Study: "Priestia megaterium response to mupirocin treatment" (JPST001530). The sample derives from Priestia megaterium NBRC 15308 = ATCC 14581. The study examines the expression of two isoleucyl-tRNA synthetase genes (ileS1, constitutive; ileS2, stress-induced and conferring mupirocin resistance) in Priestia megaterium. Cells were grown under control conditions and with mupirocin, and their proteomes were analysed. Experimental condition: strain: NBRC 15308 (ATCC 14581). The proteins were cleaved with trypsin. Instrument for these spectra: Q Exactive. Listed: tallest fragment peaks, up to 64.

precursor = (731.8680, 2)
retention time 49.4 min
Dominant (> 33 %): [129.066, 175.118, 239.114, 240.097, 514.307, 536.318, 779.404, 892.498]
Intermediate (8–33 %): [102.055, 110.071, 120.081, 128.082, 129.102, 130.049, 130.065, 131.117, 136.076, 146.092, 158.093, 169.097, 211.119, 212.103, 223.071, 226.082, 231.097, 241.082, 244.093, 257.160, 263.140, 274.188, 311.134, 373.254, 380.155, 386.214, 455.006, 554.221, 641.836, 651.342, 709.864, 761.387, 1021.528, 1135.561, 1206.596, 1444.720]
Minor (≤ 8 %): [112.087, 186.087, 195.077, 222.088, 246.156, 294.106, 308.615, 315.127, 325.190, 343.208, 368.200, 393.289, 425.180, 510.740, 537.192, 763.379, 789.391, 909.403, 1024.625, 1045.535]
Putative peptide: QQANELQDYVVR - confident
Mods: none
Formula: C62H99N19O22
Theoretical neutral mass: 1461.7212 Da
Cleavages seen: 10 of 11
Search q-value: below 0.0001
Protein's organism: Priestia megaterium
Ion assignments: {"immonium E": 102.06, "immonium R-NH3": 112.09, "immonium Y": 136.08, "y1-NH3": 158.09, "y1": 175.12, "int AN": 186.09, "int NE-H2O": 226.08, "b2-H2O": 239.11, "b2-NH3": 240.10, "int NE": 244.09, "y2-NH3": 257.16, "int YV": 263.14, "y2": 274.19, "b3-NH3": 311.13, "int ANE": 315.13, "y3": 373.25, "b4-NH3": 425.18, "y4": 536.32, "b5-NH3": 554.22, "y5": 651.34, "y6-H2O": 761.39, "y6": 779.40, "y7": 892.50, "b8-H2O": 909.40, "y8": 1021.53, "y9": 1135.56, "y10": 1206.60}